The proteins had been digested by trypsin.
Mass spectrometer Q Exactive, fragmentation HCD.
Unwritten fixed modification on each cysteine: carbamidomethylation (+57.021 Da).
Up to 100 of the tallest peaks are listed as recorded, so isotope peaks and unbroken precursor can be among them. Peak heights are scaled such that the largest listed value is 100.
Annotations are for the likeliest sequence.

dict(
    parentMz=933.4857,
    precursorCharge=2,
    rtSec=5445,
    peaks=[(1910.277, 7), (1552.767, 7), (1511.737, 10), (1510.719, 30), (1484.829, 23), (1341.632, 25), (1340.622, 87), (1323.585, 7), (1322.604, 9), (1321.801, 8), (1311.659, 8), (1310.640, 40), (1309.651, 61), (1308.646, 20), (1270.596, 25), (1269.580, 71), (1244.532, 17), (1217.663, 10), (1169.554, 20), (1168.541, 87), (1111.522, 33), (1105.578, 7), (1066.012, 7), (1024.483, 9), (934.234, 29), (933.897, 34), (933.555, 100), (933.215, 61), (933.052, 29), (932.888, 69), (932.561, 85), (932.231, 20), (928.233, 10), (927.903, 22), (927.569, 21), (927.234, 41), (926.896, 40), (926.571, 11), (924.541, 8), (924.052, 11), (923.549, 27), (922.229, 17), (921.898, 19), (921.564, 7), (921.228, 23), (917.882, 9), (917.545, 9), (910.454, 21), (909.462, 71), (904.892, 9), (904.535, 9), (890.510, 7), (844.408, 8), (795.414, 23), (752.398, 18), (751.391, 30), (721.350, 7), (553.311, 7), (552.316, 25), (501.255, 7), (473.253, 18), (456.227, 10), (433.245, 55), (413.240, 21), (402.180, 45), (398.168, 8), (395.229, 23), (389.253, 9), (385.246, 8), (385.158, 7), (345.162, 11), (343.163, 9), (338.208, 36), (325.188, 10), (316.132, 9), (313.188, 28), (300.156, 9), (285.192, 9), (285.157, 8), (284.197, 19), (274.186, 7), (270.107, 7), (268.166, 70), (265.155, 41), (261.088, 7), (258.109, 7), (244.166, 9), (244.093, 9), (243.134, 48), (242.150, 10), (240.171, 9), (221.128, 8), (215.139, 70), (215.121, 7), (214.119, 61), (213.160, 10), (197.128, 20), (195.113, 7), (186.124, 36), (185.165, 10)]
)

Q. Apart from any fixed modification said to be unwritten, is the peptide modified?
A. No, none.

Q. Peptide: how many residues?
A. The peptide is 17 residues long.

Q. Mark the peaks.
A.
y3	389.253
y4	552.316
y6	795.414
y7	909.462
y8	1024.483
y9	1111.522
y10	1168.541
y11	1269.580
y12	1340.622
y14	1510.719
b2	243.134
b4	413.240
y12-H2O	1322.604
y12-NH3	1323.585
b3-H2O	338.208
b4-H2O	395.229
a2	215.139
a4	385.246
GLA internal	242.150
LLG internal	284.197
y10 isotope	1169.554
y12 isotope	1341.632

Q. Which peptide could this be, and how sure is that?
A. ELLGLATGSDNGWYTLR (prob. 0.90)

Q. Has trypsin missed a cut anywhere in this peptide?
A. No missed sites.

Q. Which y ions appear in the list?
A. y3, y4, y6, y7, y8, y9, y10, y11, y12 and y14.

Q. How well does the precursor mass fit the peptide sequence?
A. Theory gives m/z 933.4732; the error is then +13.3 ppm.

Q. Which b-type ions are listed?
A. b2 and b4.